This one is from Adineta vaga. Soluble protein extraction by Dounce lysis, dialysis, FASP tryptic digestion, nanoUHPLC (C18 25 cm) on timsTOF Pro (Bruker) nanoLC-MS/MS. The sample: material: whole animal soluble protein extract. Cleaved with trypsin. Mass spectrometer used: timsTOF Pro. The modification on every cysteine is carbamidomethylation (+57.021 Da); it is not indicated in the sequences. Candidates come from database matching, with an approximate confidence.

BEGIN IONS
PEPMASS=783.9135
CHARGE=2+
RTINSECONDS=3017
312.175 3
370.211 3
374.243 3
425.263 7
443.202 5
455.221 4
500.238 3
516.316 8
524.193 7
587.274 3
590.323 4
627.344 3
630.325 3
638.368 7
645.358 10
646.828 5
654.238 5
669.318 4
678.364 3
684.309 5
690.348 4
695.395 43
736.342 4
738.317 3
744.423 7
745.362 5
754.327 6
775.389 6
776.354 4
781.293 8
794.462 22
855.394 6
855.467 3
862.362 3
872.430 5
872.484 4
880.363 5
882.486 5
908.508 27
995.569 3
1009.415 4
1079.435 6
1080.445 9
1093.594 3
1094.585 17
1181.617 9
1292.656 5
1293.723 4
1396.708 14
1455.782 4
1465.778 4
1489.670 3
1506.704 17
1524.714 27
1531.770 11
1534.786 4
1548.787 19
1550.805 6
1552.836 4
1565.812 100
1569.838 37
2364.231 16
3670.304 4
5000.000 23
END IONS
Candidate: GLSQSWNVGNVLHR
Match confidence: 0.99
Modifications: none; Bonds covered: 9 of 13; Precursor neutral mass: 1565.812 Da; Residues whose order the peaks leave open: G1-L2, S3-Q4, N10-V11, H13-R14
Peak assignments: 312.18 y2; 370.21 int. VGNV; 425.26 y3; 455.22 b5-H2O; 638.37 y5; 646.83 y11-NH3^2+; 678.36 y6-NH3; 690.35 y12-NH3^2+; 695.40 y6; 775.39 p-NH3^2+; 794.46 y7; 855.39 b8-NH3; 872.43 b8; 908.51 y8; 1094.59 y9; 1181.62 y10; 1292.66 y11-NH3; 1396.71 y12